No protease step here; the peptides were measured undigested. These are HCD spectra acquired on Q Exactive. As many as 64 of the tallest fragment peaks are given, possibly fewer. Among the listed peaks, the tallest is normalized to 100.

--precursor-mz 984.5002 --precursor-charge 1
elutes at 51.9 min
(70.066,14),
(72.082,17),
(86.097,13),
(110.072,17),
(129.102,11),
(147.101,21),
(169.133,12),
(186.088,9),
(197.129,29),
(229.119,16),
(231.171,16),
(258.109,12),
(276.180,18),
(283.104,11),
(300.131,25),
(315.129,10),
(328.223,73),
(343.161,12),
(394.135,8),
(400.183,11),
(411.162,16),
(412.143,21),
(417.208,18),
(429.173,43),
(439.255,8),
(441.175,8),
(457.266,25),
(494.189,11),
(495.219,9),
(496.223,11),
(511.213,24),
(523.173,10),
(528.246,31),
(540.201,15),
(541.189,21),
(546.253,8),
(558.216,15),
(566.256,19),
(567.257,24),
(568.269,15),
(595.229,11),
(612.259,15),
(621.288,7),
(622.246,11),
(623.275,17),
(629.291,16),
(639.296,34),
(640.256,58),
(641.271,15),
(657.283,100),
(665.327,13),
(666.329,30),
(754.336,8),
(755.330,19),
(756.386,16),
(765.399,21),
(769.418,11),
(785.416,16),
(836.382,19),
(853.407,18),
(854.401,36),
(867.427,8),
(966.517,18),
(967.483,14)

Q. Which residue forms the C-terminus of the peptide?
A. That is leucine or isoleucine (L/I).

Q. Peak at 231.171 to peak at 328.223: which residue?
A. gap=97.052; residue=proline (P); residue mass=97.053

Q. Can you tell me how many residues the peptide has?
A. Residue count: 9.

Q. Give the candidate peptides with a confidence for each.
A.
- VENGQEPVI (near certain, 99%)

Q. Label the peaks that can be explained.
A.
70.066	imm P
72.082	imm V
86.097	imm L/I
169.133	internal PV-28
186.088	internal GQ
197.129	internal PV
229.119	b2
231.171	y2
258.109	internal QE
300.131	internal NGQ
315.129	internal GQE
328.223	y3
343.161	b3
400.183	b4
429.173	internal ENGQ
439.255	y4-18
457.266	y4
511.213	b5-17
528.246	b5
629.291	a6
640.256	b6-17
657.283	b6
754.336	b7
756.386	y7
836.382	b8-17
853.407	b8
867.427	y8-18